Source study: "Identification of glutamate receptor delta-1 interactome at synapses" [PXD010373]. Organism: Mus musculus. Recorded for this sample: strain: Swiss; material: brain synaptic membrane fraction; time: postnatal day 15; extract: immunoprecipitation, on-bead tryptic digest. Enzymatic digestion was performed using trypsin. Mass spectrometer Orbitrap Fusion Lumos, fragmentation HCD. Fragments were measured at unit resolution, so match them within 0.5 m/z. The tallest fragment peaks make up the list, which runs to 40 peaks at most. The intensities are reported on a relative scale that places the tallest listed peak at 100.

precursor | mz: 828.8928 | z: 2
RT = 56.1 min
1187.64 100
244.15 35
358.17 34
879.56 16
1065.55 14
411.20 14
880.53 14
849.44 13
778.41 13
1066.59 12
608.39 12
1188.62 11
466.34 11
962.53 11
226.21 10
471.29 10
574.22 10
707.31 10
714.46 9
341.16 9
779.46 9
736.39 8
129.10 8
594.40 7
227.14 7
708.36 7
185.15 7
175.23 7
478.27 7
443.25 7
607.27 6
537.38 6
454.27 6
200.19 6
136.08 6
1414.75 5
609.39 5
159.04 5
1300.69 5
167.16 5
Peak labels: y(1) +R = 175.23; y(4) +PGH = 466.34; y(5) +A = 537.38; y(6) +A = 608.39; y(7) +V = 707.31; y(9) +TA = 879.56; y(10) +W = 1065.55; b(4)-18 = 411.20; b(5)-18 = 574.22; b(6) or y(8) = 778.41; imm Y = 136.08; imm W = 159.04; y(6) isotope = 609.39
Proposed peptide: [Acetyl]-SDPSYWTAVAAPGHR
Probability correct: 99%
Molecular formula: C74H105N21O23 | Monoisotopic mass: 1655.7692 Da | Error: +1.1 ppm | Share of listed intensity explained: 26% | Cleavages seen: 7 of 14 | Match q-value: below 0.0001 | From protein: non-specific serine/threonine protein kinase (Mast3, A0A1D5RM97) | Location: 2-16